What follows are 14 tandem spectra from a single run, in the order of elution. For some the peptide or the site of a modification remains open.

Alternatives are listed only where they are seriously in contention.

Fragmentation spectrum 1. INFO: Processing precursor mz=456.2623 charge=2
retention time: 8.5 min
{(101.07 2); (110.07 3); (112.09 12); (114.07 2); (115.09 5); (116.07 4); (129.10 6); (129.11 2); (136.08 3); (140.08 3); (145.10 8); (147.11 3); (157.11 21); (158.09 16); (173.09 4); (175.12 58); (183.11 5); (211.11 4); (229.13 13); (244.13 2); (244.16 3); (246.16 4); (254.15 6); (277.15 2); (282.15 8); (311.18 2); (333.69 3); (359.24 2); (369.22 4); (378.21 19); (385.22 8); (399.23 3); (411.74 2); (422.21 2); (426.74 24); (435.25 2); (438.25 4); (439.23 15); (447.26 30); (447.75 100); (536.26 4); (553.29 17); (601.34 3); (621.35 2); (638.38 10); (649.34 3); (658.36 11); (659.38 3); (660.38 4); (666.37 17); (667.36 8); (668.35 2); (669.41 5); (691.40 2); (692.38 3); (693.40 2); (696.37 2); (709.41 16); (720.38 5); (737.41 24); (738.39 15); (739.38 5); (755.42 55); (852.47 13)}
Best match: RPGAGNIAR
Confidence: high, 99%
Mods: none | Backbone bonds with an ion: 6 of 8 | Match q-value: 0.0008 | From protein: Nicotinate-nucleotide--dimethylbenzimidazole phosphoribosyltransferase (cobT, A0A1M6EZJ1)
Assignments:
ion	m/z
imm R-NH3	112.09
a1	129.11
y1-H2O	157.11
y1-NH3	158.09
y1	175.12
y2-NH3	229.13
y2	246.16
b6++	277.15
b7++	333.69
y3	359.24
y8++	378.21
b5-NH3	422.21
precursor-H2O++	447.26
precursor-NH3++	447.75
b6-NH3	536.26
b6	553.29
y6	601.34
a7	638.38
b7-NH3	649.34
y7	658.36
b7	666.37
a8	709.41
b8-NH3	720.38
b8	737.41
y8-NH3	738.39
y8	755.42

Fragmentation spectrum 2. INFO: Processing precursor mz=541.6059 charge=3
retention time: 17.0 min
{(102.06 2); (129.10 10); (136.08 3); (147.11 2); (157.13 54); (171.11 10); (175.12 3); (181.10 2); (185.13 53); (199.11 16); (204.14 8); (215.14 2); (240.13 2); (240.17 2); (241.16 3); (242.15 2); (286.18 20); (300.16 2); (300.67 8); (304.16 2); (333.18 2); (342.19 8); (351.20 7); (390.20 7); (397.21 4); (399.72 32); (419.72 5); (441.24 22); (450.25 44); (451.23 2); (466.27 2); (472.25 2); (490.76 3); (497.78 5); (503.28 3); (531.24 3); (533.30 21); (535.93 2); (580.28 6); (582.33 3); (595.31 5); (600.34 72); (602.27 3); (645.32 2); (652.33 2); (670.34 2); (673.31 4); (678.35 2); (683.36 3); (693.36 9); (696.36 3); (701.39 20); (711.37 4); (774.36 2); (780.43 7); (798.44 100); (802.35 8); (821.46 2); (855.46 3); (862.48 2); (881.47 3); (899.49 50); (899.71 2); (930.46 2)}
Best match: no confident match

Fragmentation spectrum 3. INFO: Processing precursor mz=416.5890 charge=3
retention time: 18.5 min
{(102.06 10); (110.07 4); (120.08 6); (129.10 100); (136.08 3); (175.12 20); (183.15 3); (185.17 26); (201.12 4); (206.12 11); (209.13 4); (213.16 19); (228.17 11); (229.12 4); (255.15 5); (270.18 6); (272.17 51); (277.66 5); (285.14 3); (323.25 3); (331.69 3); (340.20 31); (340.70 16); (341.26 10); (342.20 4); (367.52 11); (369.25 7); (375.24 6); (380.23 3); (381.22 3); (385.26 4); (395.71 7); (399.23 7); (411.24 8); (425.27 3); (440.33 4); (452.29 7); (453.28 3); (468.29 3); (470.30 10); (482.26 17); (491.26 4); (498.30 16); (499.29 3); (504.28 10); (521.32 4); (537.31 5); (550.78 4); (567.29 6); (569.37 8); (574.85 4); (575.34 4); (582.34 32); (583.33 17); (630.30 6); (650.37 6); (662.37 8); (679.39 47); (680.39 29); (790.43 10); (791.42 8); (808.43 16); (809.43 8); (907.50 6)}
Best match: VKLVEPNT(-18.01)IPR
Confidence: fairly high, 90%
Mods: dehydration on T8 | Backbone bonds with an ion: 10 of 10 | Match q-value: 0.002
Assignments:
ion	m/z
imm E	102.06
y1	175.12
int(LV-CO)	185.17
int(VE-CO)	201.12
int(LV)	213.16
b2	228.17
int(VE)	229.12
y2-NH3	255.15
y2	272.17
b3-H2O	323.25
y6-NH3++	331.69
y6++	340.20
b3	341.26
int(LVE)	342.20
y3	385.26
y7-H2O++	395.71
b4	440.33
y4	468.29
int(KLVE)	470.30
b5	569.37
y10++	574.85
y5	582.34
y6-NH3	662.37
y6	679.39
y7-H2O	790.43
y7-NH3	791.42
y7	808.43
y8	907.50

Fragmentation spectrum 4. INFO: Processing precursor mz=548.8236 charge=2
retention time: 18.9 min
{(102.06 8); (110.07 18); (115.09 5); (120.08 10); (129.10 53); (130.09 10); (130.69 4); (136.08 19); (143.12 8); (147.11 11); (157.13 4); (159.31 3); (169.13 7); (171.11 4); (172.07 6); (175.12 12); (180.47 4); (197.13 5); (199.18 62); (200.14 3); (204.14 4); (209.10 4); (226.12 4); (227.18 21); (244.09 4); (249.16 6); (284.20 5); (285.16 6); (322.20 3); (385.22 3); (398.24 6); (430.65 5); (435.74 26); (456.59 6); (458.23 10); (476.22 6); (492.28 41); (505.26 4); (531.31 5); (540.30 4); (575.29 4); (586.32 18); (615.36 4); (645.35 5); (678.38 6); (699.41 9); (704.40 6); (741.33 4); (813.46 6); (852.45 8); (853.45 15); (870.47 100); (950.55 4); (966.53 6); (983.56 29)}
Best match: ILGNLKVDD(-18.01)K
Confidence: medium, 75%
Competing matches: ILGNLKVD(-18.01)DK (very low, 15%)
These differ only in where the modification sits.
From protein: Large ribosomal subunit protein uL4 (rplD, A0A6N7ILS8)
Assignments (first sequence):
ion	m/z
y1-H2O	129.10
y1-NH3	130.09
int(LG-CO)	143.12
y1	147.11
int(LG)	171.11
int(GN)	172.07
a2	199.18
y2-H2O	226.12
b2	227.18
b3	284.20
int(LGN)	285.16
b4	398.24
y8++	435.74
y4	458.23
y9++	492.28
precursor-NH3++	540.30
y5	586.32
y6	699.41
y7	813.46
y8-H2O	852.45
y8-NH3	853.45
y8	870.47
b9	950.55
y9-NH3	966.53
y9	983.56

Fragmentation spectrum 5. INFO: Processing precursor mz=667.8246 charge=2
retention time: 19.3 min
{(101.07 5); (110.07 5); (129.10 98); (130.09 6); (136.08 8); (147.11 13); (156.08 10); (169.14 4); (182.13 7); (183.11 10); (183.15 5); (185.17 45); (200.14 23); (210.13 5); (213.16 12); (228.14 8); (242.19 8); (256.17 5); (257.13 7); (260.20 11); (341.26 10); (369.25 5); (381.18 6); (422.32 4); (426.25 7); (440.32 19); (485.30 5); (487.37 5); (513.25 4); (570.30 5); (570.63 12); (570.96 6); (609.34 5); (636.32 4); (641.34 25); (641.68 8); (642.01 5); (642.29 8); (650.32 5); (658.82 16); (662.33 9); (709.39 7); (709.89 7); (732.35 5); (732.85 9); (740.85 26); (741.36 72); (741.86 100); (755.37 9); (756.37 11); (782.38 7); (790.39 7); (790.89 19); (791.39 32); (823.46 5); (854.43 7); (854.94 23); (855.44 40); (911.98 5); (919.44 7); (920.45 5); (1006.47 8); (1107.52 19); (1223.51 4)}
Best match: QVTSYLEQQTH picked at isotope +1
Confidence: medium, 75%
Assignments:
ion	m/z
a1	101.07
imm H	110.07
imm Y	136.08
y1	156.08
a2	200.14
b2-H2O	210.13
b2	228.14
y2	257.13
y4	513.25
y5	642.29
precursor-NH3++	658.82
y6	755.37
y6 isotope	756.37

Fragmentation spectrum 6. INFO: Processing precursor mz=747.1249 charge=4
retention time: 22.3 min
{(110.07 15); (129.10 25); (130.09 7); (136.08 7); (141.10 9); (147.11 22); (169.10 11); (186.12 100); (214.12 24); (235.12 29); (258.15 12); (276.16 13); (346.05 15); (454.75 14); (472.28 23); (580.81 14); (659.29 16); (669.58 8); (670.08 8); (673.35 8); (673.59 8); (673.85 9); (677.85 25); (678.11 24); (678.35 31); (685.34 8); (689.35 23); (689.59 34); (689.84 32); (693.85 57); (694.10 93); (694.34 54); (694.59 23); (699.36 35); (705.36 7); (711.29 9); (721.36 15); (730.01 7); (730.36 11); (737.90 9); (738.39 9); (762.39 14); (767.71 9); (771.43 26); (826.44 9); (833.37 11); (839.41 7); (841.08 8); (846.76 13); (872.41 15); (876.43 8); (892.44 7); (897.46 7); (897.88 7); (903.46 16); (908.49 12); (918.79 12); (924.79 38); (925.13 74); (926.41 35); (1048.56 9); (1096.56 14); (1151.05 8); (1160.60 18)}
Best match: NVPHTGHEW(+15.99)LM(+15.99)KGAWLSTHGELPVEK
Confidence: very low, 30%
Assignments:
ion	m/z
imm H	110.07
y1-H2O	129.10
y1-NH3	130.09
y1	147.11
a2	186.12
b2	214.12
y2-H2O	258.15
y2	276.16
y8++	454.75
y4	472.28
b11-NH3++	659.29
y23++++	669.58
y24++++	693.85
y24++++ isotope	694.10
y24++++ 2nd isotope	694.34
y18+++	705.36
y14++	762.39
y7	771.43
y15++	826.44
y22+++	846.76
b8	872.41
y23+++	892.44
y8	908.49
y24+++	924.79
y24+++ isotope	925.13
y10	1096.56

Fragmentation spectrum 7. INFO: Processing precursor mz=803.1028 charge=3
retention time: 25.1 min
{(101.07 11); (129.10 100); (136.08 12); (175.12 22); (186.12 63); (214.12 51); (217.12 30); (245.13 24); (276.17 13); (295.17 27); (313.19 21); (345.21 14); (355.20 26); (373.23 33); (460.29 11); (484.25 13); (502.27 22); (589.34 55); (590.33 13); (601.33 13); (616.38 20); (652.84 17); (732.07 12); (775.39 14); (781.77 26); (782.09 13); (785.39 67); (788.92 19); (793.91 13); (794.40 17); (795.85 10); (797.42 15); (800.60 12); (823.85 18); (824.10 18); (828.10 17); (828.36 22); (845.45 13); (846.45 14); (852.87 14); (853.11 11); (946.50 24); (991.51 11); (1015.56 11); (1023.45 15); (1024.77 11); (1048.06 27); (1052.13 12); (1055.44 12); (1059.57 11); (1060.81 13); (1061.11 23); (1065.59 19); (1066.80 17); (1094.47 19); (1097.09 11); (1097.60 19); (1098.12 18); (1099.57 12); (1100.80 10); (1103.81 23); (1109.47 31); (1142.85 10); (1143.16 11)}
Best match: NVVLEKKFGSPM(+15.99)ITNDGVTIAR picked at isotope +2
Confidence: fairly high, 85%
Mods: oxidation on M12 | Backbone bonds with an ion: 8 of 21 | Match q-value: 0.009
Assignments:
ion	m/z
y1	175.12
a2	186.12
b2	214.12
b3-H2O	295.17
b3	313.19
y4	460.29
y6	616.38
y8	845.45
y9	946.50
y10	1059.57

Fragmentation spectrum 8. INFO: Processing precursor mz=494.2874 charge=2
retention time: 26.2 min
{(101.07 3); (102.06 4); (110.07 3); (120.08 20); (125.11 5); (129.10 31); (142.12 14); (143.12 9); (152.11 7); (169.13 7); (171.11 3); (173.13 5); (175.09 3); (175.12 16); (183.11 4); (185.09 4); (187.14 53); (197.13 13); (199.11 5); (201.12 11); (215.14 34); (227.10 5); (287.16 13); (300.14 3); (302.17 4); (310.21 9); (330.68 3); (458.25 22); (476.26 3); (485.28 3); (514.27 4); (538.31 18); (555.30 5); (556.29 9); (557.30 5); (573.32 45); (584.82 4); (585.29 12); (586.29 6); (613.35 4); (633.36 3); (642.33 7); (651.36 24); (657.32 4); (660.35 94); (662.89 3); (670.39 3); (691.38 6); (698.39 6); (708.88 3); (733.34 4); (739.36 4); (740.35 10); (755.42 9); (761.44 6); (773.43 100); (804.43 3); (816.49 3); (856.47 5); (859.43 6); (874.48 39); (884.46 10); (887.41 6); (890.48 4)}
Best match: LTISPW(+15.99)VR
Confidence: medium, 70%
Assignments:
ion	m/z
int(IS-CO)	173.13
y1	175.12
int(IS-H2O)	183.11
int(SP)	185.09
a2	187.14
b2-H2O	197.13
int(IS)	201.12
b2	215.14
y4++	287.16
int(PW(+15.99))	300.14
int(TIS)	302.17
b3-H2O	310.21
y5++	330.68
y3-H2O	458.25
y3	476.26
precursor-H2O++	485.28
y4-NH3	556.29
y4	573.32
y5	660.35
y6-H2O	755.42
y6	773.43
y7-H2O	856.47
y7	874.48

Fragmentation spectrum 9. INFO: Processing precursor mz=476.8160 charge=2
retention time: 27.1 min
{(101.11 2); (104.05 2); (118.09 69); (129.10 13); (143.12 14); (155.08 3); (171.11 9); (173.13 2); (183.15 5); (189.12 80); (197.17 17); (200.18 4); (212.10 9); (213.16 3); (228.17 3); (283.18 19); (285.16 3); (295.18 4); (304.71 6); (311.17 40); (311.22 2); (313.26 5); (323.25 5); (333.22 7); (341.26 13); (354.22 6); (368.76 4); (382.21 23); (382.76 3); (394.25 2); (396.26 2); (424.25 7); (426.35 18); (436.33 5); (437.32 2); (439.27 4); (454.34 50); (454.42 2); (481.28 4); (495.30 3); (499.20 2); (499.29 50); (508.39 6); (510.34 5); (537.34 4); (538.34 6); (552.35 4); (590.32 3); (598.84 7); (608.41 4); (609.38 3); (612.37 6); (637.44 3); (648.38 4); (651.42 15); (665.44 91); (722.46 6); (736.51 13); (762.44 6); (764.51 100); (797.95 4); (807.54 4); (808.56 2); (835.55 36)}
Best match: KVIIPGGVAV
Confidence: high, 99%
Mods: none | Backbone bonds with an ion: 7 of 9 | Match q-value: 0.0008
Assignments:
ion	m/z
a1	101.11
y1	118.09
int(PG)	155.08
y2-H2O	171.11
y2	189.12
a2	200.18
int(PGG)	212.10
int(VI)	213.16
b2	228.17
int(GGVA)	285.16
b6++	304.71
int(PGGV)	311.17
a3	313.26
b3-H2O	323.25
b7++	333.22
b3	341.26
int(PGGVA)	382.21
b8++	382.76
a4	426.35
b4-H2O	436.33
b4-NH3	437.32
b4	454.34
y6	499.29
y7	612.37
a7	637.44
b7	665.44
a8	736.51
b8	764.51
a9	807.54
b9	835.55

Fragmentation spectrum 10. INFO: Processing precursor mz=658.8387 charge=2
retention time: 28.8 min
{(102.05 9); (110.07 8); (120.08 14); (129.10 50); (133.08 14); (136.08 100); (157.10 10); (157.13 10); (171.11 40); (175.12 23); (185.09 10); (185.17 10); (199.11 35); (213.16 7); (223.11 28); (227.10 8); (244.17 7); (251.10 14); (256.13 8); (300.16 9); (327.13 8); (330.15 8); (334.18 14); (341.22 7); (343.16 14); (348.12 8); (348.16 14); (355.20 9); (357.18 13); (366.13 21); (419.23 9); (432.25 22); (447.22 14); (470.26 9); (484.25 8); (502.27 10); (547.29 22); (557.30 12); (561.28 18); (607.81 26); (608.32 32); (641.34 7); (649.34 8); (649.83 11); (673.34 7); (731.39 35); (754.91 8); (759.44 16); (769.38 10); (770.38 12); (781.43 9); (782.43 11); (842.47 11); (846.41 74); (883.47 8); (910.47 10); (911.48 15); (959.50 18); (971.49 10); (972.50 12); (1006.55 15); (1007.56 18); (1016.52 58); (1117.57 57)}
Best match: TPTGIDAVEWAR picked at isotope +1
Confidence: high, 99%
Mods: none | Backbone bonds with an ion: 8 of 11 | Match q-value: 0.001 | From protein: Imidazole glycerol phosphate synthase subunit HisF (hisF, A0A1M6IUI9)
Assignments:
ion	m/z
imm E	102.05
a2	171.11
y1	175.12
b2	199.11
int(PTG)	256.13
b3	300.16
b4	357.18
b5	470.26
y4	561.28
y11++	607.81
y11++ isotope	608.32
precursor-H2O++	649.34
precursor-H2O++ isotope	649.83
y6	731.39
y7	846.41
y8	959.50
y9	1016.52
y10	1117.57

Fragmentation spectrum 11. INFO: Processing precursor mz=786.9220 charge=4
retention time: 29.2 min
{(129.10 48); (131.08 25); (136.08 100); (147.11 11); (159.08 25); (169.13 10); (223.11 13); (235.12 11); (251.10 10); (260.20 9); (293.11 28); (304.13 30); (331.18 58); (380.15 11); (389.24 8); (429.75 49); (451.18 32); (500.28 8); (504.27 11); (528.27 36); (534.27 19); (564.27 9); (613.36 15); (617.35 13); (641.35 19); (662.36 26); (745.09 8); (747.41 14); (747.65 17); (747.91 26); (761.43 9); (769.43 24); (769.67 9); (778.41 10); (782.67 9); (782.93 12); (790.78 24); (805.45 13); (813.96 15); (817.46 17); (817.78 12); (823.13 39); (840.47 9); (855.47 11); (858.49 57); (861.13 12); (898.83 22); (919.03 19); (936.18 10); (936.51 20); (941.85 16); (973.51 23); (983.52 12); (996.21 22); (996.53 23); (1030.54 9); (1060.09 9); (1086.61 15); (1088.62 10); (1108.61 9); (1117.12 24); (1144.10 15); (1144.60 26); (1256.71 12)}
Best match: ASYEINPHGPNQPIKLEGLIDPVKGQW(+15.99)K
Confidence: medium, 75%
Assignments:
ion	m/z
y1-H2O	129.10
a2	131.08
imm Y	136.08
y1	147.11
b2	159.08
int(SY-CO)	223.11
int(PH)	235.12
int(SY)	251.10
int(YE)	293.11
b3-H2O	304.13
y2-H2O	331.18
int(SYE)	380.15
y7++	429.75
b4	451.18
y13+++	500.28
y4	534.27
b5	564.27
y5	662.36
y20+++	745.09
y26++++	747.41
y26++++ isotope	747.65
y26++++ 2nd isotope	747.91
y6	761.43
precursor-NH3++++	782.67
y21+++	790.78
y14-NH3++	805.45
y14++	813.96
y22+++	823.13
y7	858.49
y23+++	861.13
y24+++	898.83
y16++	919.03
y25+++	941.85
y8	973.51
y26+++	996.21
y9	1086.61
y19++	1088.62
y20-NH3++	1108.61
y20++	1117.12
b21++	1144.10
y11	1256.71

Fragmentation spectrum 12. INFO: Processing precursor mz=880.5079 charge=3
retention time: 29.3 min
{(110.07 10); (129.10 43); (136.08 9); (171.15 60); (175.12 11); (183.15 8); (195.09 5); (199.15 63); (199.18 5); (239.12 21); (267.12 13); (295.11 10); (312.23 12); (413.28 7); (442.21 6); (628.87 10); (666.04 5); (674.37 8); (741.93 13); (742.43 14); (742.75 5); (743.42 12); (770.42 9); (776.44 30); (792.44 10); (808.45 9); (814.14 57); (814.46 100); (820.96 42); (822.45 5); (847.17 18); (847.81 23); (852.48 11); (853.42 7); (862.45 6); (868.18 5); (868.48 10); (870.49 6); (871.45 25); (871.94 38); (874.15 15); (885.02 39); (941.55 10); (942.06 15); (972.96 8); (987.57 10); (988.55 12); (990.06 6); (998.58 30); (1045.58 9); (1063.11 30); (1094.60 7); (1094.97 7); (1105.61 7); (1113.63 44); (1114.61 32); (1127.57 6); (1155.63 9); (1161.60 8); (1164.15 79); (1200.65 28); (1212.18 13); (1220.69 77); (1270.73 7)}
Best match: VVLTTENIKGTPERLPITYAGLPR picked at isotope +1
Confidence: high, 99%
Mods: none | Backbone bonds with an ion: 12 of 23 | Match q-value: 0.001 | From protein: Pyruvate kinase (SAMN02745219_02798, A0A1M6K6L6)
Assignments:
ion	m/z
imm Y	136.08
a2	171.15
y1	175.12
b2	199.15
b3	312.23
b4	413.28
y11++	628.87
y13++	741.93
y13++ isotope	742.43
y21+++	776.44
y14++	792.44
y15++	820.96
b8-H2O	852.48
b8	870.49
precursor-H2O+++	874.15
y16++	885.02
y17++	941.55
y17++ isotope	942.06
y9	987.57
y18-NH3++	990.06
b9	998.58
y19++	1063.11
y20++	1113.63
y21-NH3++	1155.63
y21++	1164.15
y22-NH3++	1212.18
y22++	1220.69

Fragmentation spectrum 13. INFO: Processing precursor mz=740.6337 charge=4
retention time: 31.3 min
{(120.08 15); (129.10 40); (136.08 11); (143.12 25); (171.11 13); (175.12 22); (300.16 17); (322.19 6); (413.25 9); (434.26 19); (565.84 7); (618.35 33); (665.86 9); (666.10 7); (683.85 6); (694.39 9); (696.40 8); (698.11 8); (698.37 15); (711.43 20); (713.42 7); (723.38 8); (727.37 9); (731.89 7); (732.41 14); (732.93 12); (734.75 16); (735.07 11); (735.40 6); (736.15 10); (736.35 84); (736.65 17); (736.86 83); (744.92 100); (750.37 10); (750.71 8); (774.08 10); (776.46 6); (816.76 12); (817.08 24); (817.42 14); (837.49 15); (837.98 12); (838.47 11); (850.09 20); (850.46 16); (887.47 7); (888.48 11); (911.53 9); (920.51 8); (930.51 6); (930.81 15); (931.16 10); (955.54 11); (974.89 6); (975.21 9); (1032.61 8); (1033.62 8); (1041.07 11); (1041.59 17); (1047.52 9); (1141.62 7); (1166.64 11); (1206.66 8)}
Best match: GIELVEAEPYFGKPGVPGVDRPPTQLR with a calcium ion in place of two protons (+37.947 Da); the site is not settled
Confidence: low, 40%
Assignments:
ion	m/z
imm F	120.08
imm Y	136.08
a2	143.12
b2	171.11
y1	175.12
b3	300.16
b4	413.25
y7++	434.26
y11++	618.35
y19+++	694.39
y13++	696.40
y25++++	698.11
y6	711.43
precursor-H2O++++	736.15
b13++	736.35
y14++	744.92
b21+++	750.37
y16++	837.49
y24+++	887.47
y19++	1041.07

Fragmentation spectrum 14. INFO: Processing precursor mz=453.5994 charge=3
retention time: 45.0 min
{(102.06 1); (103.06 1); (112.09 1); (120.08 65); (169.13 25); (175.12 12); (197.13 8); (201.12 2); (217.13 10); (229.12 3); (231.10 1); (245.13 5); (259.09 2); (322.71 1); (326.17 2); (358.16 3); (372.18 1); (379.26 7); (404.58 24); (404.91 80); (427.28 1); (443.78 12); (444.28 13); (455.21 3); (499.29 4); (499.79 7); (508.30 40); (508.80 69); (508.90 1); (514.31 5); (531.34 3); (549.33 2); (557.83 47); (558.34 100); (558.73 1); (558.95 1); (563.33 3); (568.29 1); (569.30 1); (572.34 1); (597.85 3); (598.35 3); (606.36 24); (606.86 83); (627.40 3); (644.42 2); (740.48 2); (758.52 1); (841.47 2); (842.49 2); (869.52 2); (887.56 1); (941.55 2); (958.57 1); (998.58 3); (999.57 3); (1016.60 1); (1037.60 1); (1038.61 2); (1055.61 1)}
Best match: FPVEELLSLRR
Confidence: high, 99%
Mods: none | Backbone bonds with an ion: 8 of 10 | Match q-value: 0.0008 | From protein: Transketolase (SAMN02745219_00565, A0A1M6C1U9)
Assignments:
ion	m/z
imm E	102.06
imm R-NH3	112.09
imm F	120.08
y1	175.12
a2	217.13
b2	245.13
y5++	322.71
int(PVE)	326.17
int(VEE)	358.16
int(EEL)	372.18
y6++	379.26
y10+++	404.58
y3-NH3	427.28
y7++	443.78
int(PVEE)	455.21
y8-H2O++	499.29
y8++	508.30
y4-NH3	514.31
y4	531.34
y9++	557.83
y10-NH3++	597.85
y10-NH3++ isotope	598.35
y10++	606.36
y5-NH3	627.40
y5	644.42
y6-NH3	740.48
y7-NH3	869.52

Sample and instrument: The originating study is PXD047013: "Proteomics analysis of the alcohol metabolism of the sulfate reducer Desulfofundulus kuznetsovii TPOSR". This sample is of Desulfofundulus sp. TPOSR origin. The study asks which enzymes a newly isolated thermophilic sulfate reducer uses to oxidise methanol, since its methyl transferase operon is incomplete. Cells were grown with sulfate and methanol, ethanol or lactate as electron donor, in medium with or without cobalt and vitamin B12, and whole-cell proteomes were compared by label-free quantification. Conditions of this sample: strain: TPOSR (DSM 110707); genome: GCF_011393055.1; material: cells; treatment: lactate (20 mM) as electron donor; time: mid-exponential phase. The peptides come from proteins digested with trypsin. The measurements used Orbitrap Exploris 480 as the mass spectrometer and HCD for fragmentation.